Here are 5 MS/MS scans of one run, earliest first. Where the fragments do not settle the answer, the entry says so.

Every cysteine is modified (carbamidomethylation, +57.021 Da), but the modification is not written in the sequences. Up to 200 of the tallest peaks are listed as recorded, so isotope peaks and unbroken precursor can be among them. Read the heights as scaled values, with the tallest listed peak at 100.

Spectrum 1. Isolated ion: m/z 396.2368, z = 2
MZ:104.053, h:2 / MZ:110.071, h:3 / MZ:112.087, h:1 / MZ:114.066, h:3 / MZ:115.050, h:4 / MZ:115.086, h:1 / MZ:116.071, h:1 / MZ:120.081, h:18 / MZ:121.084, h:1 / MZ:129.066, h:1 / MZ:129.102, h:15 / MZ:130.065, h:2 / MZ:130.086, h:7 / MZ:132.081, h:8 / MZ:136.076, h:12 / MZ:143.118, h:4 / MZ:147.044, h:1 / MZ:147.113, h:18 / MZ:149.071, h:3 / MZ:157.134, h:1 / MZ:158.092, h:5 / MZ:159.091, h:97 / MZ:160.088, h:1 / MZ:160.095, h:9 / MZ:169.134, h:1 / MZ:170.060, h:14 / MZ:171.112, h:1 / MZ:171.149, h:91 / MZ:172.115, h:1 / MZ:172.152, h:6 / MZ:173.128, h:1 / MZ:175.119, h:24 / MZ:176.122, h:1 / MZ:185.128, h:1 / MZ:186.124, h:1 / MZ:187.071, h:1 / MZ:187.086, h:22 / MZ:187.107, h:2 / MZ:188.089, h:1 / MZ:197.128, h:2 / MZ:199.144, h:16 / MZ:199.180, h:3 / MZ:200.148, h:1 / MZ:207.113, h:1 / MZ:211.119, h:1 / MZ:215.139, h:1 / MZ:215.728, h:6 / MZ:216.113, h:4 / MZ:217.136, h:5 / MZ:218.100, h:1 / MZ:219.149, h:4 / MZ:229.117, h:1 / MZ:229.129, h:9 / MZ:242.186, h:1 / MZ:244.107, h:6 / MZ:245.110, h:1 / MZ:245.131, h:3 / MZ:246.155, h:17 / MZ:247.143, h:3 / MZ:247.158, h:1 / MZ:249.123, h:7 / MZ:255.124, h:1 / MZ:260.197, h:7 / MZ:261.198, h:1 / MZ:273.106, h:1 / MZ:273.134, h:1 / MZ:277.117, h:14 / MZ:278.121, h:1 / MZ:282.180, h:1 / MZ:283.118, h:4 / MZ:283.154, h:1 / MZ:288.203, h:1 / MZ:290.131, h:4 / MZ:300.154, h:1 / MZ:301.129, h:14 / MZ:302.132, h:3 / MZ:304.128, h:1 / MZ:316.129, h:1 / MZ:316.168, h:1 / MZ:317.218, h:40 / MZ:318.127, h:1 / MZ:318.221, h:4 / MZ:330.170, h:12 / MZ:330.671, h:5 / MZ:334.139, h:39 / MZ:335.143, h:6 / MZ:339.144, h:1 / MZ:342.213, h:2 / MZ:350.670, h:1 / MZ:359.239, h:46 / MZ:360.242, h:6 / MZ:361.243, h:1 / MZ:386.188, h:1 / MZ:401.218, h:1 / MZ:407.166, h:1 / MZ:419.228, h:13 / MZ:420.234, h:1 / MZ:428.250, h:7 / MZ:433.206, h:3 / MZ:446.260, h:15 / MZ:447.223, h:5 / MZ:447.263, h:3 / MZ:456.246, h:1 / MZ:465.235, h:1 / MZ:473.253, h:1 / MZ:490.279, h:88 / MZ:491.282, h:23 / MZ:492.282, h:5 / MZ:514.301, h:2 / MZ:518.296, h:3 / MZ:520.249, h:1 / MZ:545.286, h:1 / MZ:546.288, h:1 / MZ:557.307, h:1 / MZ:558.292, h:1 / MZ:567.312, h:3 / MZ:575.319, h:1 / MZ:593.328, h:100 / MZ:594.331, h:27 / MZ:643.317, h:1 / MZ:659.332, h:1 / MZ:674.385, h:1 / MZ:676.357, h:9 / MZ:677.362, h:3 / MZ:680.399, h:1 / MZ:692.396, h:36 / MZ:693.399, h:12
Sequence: VVFEGLK
Probability correct: 95%
Other possibilities: none in contention
Peak assignments: y5 = 593.33; a2 = 171.15; y3 = 317.22; internal-FEG = 334.14; y6 = 692.40; y5 isotope = 594.33; imm(F) = 120.08; y1 = 147.11; b2 = 199.14; y4 = 446.26; y1-H2O = 129.10; y6 isotope = 693.40; y1-NH3 = 130.09; y2 = 260.20; y4-H2O = 428.25; a2 isotope = 172.15; internal-FEG isotope = 335.14; internal-FEGL = 447.22; y3 isotope = 318.22; internal-VFEG = 433.21; y4 isotope = 447.26; y2-H2O = 242.19; y5-H2O = 575.32; internal-FEG-H2O = 316.13; y2 isotope = 261.20; imm(F) isotope = 121.08; b2 isotope = 200.15; internal-EGL = 300.15; y6-H2O = 674.39

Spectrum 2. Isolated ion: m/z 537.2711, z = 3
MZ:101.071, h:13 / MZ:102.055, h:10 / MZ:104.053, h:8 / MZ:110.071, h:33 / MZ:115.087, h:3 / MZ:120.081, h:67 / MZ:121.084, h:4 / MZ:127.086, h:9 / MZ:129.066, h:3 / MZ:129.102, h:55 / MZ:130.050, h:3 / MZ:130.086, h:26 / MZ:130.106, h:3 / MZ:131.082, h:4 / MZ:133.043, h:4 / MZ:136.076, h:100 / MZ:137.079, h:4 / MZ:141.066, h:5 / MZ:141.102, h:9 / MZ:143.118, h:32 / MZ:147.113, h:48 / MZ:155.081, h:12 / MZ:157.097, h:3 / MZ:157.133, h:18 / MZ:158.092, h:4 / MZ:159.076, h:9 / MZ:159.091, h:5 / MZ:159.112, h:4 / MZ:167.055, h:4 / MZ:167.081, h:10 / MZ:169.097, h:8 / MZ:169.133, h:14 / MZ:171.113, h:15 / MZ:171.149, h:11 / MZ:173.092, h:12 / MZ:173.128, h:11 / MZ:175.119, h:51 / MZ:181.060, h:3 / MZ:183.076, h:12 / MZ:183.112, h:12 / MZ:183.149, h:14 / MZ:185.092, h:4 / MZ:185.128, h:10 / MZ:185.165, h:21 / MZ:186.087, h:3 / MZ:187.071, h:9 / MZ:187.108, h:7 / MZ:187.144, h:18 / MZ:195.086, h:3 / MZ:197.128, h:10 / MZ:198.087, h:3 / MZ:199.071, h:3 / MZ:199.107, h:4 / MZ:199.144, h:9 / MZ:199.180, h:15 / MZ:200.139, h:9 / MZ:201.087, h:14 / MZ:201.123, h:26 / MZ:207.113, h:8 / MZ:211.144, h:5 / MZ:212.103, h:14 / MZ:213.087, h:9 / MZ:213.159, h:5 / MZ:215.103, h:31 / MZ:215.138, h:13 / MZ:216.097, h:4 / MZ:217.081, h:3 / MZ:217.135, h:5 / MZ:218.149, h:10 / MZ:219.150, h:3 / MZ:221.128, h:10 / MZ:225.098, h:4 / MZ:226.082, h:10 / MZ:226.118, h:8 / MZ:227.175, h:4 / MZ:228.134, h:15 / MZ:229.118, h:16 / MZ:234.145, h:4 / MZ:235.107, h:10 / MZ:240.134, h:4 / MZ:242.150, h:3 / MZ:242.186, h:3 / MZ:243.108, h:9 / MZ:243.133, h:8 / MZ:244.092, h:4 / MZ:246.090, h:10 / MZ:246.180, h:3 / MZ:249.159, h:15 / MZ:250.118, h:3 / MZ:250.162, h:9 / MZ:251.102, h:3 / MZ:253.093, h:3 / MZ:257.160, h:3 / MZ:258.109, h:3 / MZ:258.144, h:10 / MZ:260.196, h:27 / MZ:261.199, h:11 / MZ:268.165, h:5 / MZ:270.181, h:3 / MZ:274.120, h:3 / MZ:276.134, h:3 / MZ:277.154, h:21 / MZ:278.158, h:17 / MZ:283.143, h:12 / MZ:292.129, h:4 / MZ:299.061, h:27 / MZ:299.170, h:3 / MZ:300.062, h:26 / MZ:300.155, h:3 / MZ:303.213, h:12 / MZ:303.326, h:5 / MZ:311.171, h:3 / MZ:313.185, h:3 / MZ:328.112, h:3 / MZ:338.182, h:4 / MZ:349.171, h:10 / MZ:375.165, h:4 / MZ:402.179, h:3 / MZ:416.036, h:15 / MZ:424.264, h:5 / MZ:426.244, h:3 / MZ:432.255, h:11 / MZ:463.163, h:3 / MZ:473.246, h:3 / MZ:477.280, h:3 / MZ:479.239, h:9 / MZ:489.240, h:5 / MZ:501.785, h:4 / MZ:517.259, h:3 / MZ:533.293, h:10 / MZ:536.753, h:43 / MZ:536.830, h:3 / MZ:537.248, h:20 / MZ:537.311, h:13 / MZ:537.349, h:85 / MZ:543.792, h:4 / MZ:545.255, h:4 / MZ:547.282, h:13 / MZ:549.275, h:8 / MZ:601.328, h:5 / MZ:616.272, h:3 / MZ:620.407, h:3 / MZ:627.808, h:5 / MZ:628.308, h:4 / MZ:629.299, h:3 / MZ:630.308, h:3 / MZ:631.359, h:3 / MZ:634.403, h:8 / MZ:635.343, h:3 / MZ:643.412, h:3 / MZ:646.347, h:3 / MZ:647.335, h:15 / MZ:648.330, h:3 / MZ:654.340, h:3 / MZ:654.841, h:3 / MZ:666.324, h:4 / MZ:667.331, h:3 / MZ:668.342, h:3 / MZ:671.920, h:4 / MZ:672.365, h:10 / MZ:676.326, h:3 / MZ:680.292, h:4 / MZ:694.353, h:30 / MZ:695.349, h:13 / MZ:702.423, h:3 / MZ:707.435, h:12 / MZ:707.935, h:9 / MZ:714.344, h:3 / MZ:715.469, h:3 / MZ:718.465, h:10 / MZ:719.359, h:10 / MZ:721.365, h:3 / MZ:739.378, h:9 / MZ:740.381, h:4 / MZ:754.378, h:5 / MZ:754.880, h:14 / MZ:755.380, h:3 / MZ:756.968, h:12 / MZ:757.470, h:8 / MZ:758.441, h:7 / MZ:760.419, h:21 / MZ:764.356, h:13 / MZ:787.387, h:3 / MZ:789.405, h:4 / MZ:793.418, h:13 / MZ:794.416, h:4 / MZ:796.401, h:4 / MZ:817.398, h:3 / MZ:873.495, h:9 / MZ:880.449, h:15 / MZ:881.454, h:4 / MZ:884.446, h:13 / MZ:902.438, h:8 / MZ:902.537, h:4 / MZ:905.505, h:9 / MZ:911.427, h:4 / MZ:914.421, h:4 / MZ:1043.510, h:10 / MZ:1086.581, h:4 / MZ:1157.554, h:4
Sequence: QNLPNYSVFDEKR
Probability correct: 99%
Other possibilities: none in contention
Peak assignments: imm(Y) = 136.08; imm(F) = 120.08; y1 = 175.12; y5 = 694.35; y7 = 880.45; a1 = 101.07; y6 = 793.42; y4 = 547.28; y2 = 303.21; y3 = 432.26; imm(E) = 102.06; b2-NH3 = 226.08; y8 = 1043.51; b2 = 243.11; b5-H2O = 549.28; y10++ = 627.81; y7 isotope = 881.45; y9 = 1157.55; b2-H2O = 225.10; y10++ isotope = 628.31; imm(F) isotope = 121.08; y1-NH3 = 158.09; imm(Y) isotope = 137.08; b3-H2O = 338.18; y6 isotope = 794.42; internal-PNY = 375.17

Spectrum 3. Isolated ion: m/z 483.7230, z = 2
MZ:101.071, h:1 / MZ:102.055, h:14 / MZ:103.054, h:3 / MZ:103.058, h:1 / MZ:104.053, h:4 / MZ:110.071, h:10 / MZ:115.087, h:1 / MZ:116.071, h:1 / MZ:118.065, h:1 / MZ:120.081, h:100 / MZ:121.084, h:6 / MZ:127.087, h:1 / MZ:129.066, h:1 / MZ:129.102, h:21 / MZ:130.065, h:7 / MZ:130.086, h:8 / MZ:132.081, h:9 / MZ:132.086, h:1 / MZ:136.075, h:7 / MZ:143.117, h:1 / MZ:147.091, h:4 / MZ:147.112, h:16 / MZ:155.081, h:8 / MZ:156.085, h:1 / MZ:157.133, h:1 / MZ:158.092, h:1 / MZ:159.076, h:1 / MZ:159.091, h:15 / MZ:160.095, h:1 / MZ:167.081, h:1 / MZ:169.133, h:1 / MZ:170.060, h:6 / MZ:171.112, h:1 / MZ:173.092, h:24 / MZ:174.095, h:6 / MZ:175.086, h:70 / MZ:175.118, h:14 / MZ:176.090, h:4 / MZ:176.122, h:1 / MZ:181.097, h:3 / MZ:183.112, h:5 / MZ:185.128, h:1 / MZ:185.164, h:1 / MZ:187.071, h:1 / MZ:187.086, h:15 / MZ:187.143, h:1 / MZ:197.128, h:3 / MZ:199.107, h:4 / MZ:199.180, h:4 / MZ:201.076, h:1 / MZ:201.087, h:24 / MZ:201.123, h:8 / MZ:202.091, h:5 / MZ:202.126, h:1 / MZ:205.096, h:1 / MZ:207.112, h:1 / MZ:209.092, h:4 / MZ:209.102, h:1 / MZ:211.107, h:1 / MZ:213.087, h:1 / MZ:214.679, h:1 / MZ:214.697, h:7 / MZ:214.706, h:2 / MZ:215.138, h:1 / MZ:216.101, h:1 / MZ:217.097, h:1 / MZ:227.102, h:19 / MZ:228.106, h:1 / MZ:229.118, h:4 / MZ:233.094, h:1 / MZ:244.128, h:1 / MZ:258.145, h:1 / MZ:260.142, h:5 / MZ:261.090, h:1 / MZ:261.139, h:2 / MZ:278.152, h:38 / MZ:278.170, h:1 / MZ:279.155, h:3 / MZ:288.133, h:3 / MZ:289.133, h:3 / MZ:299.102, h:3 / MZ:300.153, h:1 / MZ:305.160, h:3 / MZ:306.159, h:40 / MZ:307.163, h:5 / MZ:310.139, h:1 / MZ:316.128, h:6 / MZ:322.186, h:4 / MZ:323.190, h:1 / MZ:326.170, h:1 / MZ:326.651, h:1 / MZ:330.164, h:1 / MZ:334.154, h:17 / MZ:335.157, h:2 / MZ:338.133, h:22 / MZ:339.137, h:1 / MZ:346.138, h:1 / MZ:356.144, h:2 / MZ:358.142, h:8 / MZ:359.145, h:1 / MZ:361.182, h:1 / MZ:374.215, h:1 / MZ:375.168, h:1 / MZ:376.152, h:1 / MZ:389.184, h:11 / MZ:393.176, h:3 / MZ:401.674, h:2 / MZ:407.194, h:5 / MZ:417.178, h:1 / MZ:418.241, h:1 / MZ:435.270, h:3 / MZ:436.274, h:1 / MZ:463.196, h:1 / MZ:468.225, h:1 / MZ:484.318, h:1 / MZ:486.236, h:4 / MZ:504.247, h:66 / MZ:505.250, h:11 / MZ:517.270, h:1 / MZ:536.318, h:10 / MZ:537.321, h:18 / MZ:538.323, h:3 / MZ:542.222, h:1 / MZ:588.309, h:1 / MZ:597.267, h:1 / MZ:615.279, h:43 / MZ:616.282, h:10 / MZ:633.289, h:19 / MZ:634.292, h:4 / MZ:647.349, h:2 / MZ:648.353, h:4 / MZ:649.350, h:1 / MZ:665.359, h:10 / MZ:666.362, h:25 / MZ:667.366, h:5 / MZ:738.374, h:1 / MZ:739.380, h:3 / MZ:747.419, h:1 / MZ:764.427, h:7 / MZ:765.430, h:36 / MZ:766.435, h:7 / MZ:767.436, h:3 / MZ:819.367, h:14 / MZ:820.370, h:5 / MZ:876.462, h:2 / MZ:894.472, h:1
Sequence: FWEPEMK
Probability correct: 95%
Other possibilities: none in contention
Peak assignments: imm(F) = 120.08; y4 = 504.25; y5-H2O = 615.28; a2 = 306.16; y2 = 278.15; internal-EPE-H2O = 338.13; y1-H2O = 129.10; internal-EP = 227.10; y5 = 633.29; b2 = 334.15; y1 = 147.11; imm(W) = 159.09; y6 = 819.37; imm(E) = 102.06; y4 isotope = 505.25; y3-H2O = 389.18; y5-H2O isotope = 616.28; internal-PEM = 358.14; y1-NH3 = 130.09; internal-WE = 316.13; imm(F) isotope = 121.08; y3 = 407.19; y6 isotope = 820.37; a2 isotope = 307.16; y2-H2O = 260.14; y5 isotope = 634.29; internal-EP-H2O = 209.09; imm(M) = 104.05; internal-EP-CO = 199.11; y4-H2O = 486.24; internal-WE-CO = 288.13; y2 isotope = 279.16; b2 isotope = 335.16; internal-EPE = 356.14; y6-NH3++ = 401.67; internal-EM = 261.09; internal-EM-CO = 233.09; internal-EPE-H2O isotope = 339.14; internal-WEPE = 542.22; internal-EP isotope = 228.11; internal-PEM isotope = 359.15; b3 = 463.20; imm(W) isotope = 160.10; imm(E) isotope = 103.06

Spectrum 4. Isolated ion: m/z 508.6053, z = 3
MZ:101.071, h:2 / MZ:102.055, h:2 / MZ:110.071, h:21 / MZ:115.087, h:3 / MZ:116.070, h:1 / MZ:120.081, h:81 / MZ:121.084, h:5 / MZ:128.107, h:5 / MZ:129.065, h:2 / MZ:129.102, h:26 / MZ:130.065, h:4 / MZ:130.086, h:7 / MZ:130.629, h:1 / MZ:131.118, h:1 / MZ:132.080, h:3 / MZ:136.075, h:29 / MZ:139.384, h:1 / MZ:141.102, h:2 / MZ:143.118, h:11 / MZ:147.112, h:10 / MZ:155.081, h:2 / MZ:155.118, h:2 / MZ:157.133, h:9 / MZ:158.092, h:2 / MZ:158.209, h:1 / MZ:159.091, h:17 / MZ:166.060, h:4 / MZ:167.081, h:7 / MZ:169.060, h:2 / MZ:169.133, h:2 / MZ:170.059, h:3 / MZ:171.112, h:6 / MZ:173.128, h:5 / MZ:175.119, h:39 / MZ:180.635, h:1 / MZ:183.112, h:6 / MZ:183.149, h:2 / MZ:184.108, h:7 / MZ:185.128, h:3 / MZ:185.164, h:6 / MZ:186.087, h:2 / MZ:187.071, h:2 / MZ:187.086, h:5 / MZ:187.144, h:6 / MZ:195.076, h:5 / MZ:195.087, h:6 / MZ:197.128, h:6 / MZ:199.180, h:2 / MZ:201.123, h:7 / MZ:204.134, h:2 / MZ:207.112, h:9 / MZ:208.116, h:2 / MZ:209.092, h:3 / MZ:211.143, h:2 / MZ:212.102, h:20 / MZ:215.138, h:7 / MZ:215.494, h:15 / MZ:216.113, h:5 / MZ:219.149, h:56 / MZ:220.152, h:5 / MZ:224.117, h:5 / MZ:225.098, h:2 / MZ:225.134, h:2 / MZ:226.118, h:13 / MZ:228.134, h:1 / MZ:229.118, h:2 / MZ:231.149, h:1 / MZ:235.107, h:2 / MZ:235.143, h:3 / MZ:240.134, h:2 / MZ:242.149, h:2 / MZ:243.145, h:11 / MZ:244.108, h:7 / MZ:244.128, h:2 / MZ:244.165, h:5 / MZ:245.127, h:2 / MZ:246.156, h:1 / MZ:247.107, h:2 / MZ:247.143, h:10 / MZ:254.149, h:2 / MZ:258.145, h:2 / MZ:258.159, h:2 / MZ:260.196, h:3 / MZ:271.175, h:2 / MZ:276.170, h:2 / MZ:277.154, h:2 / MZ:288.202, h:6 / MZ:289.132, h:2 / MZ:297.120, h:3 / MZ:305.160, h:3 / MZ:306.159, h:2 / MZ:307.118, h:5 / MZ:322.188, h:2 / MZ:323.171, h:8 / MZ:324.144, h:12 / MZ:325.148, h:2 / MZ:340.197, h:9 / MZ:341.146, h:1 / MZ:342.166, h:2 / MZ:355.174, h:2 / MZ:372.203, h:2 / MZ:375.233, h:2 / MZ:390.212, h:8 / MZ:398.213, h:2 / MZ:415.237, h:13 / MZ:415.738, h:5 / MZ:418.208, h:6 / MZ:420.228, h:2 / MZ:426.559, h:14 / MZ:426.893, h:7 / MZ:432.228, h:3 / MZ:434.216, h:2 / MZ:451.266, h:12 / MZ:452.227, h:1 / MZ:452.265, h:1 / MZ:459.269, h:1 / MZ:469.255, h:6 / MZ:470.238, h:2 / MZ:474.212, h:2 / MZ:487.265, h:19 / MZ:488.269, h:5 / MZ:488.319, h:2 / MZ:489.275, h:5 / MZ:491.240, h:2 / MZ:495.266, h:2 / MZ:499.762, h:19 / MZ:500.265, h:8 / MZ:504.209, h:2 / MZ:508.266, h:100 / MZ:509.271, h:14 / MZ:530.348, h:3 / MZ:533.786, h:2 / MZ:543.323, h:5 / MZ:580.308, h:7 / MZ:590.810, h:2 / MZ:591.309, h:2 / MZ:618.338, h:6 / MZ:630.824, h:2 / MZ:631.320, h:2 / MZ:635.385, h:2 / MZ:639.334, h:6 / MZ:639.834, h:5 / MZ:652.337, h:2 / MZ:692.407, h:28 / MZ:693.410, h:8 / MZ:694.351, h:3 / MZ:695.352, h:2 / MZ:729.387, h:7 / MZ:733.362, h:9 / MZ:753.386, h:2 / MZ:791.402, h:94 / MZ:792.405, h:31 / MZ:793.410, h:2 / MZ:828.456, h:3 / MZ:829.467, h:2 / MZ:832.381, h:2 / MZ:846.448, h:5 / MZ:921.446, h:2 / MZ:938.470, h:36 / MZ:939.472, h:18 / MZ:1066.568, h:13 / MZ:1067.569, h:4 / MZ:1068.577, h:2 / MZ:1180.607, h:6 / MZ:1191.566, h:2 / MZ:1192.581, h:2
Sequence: no peptide assigned

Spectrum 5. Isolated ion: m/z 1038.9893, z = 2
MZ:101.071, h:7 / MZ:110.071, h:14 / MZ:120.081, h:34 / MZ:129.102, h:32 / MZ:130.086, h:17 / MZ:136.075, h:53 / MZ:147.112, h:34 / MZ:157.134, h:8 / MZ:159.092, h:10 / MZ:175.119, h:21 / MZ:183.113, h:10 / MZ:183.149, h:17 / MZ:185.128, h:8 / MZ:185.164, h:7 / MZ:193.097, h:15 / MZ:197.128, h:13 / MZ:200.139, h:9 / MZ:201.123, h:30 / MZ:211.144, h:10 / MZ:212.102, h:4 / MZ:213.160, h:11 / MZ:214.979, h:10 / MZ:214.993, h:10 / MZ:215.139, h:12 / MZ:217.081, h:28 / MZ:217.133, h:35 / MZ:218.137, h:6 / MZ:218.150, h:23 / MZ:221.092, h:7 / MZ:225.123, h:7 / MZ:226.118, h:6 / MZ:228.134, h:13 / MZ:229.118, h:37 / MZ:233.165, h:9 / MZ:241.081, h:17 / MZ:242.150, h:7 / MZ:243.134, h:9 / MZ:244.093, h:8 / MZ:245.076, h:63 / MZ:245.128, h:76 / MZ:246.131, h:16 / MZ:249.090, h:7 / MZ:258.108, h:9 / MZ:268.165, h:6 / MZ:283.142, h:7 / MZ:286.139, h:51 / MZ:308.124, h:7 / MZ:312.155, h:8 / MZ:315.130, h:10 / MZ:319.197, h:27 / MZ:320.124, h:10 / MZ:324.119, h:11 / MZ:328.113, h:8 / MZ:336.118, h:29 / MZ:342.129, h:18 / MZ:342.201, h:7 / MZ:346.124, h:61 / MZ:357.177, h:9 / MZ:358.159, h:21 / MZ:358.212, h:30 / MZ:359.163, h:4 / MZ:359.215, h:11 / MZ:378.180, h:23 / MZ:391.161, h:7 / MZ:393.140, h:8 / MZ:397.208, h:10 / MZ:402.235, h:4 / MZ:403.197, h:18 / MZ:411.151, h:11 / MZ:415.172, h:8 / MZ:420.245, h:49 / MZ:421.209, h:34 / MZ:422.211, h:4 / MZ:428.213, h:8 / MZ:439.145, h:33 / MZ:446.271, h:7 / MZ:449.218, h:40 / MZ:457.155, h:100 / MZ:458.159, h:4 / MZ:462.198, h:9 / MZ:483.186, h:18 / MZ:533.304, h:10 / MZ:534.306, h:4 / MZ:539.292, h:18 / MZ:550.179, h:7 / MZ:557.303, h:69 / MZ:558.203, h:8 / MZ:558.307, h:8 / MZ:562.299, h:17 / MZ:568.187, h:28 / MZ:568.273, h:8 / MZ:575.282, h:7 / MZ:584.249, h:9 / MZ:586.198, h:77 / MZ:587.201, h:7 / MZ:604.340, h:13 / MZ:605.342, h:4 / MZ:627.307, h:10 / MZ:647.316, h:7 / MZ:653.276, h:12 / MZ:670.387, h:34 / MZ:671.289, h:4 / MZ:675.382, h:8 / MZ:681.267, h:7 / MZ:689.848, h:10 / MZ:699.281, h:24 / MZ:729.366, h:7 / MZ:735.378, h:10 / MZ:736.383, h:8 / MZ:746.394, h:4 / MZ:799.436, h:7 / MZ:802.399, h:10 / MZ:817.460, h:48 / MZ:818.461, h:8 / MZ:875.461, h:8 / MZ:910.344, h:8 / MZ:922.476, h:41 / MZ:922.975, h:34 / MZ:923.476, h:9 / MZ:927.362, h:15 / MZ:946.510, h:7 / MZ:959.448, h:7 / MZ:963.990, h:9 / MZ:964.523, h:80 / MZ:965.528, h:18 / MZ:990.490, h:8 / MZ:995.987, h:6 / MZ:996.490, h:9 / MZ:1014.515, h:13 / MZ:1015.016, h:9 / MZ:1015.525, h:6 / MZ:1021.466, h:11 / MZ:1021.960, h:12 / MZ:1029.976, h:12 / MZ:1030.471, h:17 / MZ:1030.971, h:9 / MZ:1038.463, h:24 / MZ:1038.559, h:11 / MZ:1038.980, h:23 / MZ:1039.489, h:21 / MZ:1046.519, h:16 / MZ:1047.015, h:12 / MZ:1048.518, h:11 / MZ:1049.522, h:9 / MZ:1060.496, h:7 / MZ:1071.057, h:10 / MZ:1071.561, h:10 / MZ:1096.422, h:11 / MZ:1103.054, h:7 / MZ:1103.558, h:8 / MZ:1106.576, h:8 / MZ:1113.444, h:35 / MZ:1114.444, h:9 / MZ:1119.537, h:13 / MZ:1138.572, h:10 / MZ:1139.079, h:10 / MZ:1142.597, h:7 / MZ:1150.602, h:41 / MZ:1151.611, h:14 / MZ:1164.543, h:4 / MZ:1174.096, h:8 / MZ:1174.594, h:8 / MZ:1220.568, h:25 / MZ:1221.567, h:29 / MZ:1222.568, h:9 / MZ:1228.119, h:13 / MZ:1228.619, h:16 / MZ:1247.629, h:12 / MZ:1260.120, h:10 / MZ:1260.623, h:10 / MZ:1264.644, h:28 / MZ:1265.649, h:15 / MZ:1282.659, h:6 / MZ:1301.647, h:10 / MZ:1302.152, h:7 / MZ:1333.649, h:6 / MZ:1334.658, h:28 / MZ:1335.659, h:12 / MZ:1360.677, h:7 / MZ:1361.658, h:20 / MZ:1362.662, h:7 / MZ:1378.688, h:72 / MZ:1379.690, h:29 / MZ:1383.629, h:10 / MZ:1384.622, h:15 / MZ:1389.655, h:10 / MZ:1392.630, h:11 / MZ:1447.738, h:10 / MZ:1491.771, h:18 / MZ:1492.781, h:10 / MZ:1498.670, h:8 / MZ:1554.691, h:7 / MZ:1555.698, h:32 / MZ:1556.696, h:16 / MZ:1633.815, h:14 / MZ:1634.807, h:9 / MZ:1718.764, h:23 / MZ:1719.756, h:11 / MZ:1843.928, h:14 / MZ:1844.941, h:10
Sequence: no reliable match

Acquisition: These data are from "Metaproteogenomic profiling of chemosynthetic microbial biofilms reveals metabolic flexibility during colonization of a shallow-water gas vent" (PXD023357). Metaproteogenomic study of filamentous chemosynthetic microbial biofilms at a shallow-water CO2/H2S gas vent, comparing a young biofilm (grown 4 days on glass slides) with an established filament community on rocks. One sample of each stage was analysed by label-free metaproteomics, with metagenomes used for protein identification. Conditions of this sample: organism: microbial mat metagenome (Epsilon- and Gammaproteobacteria); material: filamentous microbial biofilm; setting: shallow-water marine gas vent, about 3 m depth; extract: total protein, Laemmli buffer and urea, in-gel trypsin digest; method: label-free nanoLC-MS/MS, C18, Q Exactive HF, data-dependent acquisition. Digestion was done with trypsin.